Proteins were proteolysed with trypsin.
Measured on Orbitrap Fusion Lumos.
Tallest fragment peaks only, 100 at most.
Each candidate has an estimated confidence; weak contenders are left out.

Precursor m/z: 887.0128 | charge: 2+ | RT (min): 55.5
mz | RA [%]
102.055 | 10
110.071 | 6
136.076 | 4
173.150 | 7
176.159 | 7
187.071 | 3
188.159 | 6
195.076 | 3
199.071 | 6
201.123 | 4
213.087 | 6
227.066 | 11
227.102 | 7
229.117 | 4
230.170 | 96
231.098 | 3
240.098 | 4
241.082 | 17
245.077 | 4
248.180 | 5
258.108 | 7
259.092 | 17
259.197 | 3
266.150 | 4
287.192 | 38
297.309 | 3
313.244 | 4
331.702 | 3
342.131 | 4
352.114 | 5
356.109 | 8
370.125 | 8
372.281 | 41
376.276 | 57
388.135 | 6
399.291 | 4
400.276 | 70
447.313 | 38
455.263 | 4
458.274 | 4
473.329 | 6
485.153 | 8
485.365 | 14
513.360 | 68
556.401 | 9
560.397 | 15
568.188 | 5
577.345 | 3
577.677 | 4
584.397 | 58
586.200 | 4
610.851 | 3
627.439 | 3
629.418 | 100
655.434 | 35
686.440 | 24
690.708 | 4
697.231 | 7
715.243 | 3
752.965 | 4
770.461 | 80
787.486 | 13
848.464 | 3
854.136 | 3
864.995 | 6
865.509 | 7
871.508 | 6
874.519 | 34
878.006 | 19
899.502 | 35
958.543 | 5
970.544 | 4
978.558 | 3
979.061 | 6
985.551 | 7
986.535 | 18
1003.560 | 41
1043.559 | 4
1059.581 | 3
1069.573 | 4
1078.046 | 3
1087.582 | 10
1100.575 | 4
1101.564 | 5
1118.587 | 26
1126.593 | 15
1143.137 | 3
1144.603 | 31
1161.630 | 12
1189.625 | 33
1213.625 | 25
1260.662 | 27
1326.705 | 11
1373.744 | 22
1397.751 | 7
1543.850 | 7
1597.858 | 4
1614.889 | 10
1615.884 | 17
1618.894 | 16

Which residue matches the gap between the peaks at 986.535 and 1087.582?
With a residue mass of 101.048, threonine (T) matches the gap of 101.047.

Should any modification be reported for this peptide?
Yes, report a TMT 6/10/11-plex tag on the N-terminus, dehydration on S11 and a TMT 6/10/11-plex tag on K14.

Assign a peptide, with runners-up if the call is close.
1) [TMT6plex]-GILAADESTGS[Dehydrated]IAK[TMT6plex] (0.90)

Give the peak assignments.
imm E 102.055 | AD internal 187.071 | DE-H2O internal 227.066 | cleaved tag 230.170 | DE internal 245.077 | AAD internal 258.108 | a(1)+ 259.197 | b(1)+ 287.192 | a(2)+ 372.281 | y(1)+ 376.276 | b(2)+ 400.276 | y(2)+ 447.313 | a(3)+ 485.365 | b(3)+ 513.360 | a(4)+ 556.401 | y(3)+ 560.397 | b(4)+ 584.397 | a(5)+ 627.439 | y(4)+ 629.418 | b(5)+ 655.434 | y(5)+ 686.440 | b(6)+ 770.461 | y(6)+ 787.486 | a(7)+ 871.508 | y(7)+ 874.519 | precursor-H2O++ 878.006 | b(7)+ 899.502 | a(8)+ 958.543 | y(8)-H2O+ 985.551 | b(8)+ 986.535 | y(8)+ 1003.560 | a(9)+ 1059.581 | b(9)-H2O+ 1069.573 | b(9)+ 1087.582 | y(9)-H2O+ 1100.575 | y(9)-NH3+ 1101.564 | y(9)+ 1118.587 | b(10)-H2O+ 1126.593 | b(10)+ 1144.603 | y(10)+ 1189.625 | b(11)+ 1213.625 | y(11)+ 1260.662 | b(12)+ 1326.705 | y(12)+ 1373.744 | b(13)+ 1397.751